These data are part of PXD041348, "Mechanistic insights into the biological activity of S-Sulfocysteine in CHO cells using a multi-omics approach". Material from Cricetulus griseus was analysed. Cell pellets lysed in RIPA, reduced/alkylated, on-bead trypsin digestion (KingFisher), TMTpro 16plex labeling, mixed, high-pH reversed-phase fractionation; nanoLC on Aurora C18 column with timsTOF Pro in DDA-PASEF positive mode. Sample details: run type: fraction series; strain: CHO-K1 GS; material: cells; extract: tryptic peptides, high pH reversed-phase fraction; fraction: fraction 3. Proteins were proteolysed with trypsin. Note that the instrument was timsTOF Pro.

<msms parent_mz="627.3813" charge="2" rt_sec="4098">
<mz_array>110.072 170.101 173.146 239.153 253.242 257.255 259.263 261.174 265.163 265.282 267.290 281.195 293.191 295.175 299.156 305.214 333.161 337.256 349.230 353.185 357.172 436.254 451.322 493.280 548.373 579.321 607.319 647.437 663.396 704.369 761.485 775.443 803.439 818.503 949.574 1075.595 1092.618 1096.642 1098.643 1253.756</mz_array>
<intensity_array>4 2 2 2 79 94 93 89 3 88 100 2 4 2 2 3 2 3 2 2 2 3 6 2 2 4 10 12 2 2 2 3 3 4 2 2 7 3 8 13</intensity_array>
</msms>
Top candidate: [+304.2071]-MGAPAAK[+304.2071] [85%]
Modifications: a TMTpro tag on the N-terminus and a TMTpro tag on K7; Formula: C43[13C]14H98N10[15N]4O14S; Precursor error: +1.7 ppm; Explained intensity: 6%; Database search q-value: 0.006; From protein: Uncharacterized protein (I79_016024, G3HYA1); Protein positions: 1-7; Species: Cricetulus griseus; Observed mass: 1252.748 Da; Residues the ladder does not order: A3-A6
Ions assigned:
1253.756 parent+
451.322 y(1)+
818.503 y(6)+
803.439 b(6)+
436.254 b(1)+
775.443 a(6)+
305.214 whole tag
761.485 y(5)+
493.280 b(2)+